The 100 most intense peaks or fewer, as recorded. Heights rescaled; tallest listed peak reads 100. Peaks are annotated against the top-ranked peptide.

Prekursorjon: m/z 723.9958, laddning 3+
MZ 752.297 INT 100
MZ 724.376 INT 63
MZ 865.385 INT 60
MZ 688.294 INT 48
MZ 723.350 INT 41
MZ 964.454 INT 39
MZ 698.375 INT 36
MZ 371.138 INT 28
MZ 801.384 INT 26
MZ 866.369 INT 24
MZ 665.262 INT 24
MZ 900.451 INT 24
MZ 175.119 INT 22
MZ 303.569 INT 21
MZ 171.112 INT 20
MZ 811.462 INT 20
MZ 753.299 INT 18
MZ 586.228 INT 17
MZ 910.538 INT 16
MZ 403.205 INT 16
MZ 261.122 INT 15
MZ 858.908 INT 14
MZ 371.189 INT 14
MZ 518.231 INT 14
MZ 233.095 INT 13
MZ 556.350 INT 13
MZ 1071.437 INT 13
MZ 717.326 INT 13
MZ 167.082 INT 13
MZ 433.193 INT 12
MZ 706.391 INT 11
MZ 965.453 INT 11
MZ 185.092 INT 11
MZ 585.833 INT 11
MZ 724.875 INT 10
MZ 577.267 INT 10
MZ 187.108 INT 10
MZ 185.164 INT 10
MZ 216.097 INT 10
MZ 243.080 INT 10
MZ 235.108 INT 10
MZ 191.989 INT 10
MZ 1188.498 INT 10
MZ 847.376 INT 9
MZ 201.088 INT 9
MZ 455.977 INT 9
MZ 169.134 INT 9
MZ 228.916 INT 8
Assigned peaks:
* 175.12 = y(1)
* 187.11 = internal SV
* 216.10 = internal QS
* 233.10 = a(2)
* 243.08 = b(2)-H2O
* 371.14 = b(3)-H2O
* 403.21 = y(3)
* 433.19 = y(7)^2
* 518.23 = y(4)
* 586.23 = b(5)-H2O
* 665.26 = y(5)
* 717.33 = b(6)
* 752.30 = y(6)
* 753.30 = y(6) M+1
* 801.38 = y(7)-CH4SO
* 847.38 = y(7)-H2O
* 865.39 = y(7)
* 900.45 = y(8)-CH4SO
* 964.45 = y(8)
* 965.45 = y(8) M+1
* 1188.50 = b(11)-H2O
Leading candidate: EMQSQISDTSVVLSM[Oxidation]DNNR, high
PTMs: oxidation on M15
Molecular formula: C85H144N26O36S2
Monoisotopic mass: 2168.9678 Da
Mass error: -1.0 ppm
Share of listed intensity explained: 50%
From protein: Keratin, type II cytoskeletal 8 (LOC515823, F1MU12)
Residues: 241-259
Taxon: Bos taurus
Observed mass: 2168.966 Da
Residues whose order the peaks leave open: E1-I6, S7-V11

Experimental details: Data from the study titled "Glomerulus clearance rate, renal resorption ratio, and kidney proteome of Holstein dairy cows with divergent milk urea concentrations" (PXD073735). The specimen is from Bos taurus. Conditions of this sample: strain: German Holstein; material: kidney cortex and medulla; medium: total mixed ration, 15% crude protein. The protease here was trypsin. Acquisition instrument: Q Exactive HF.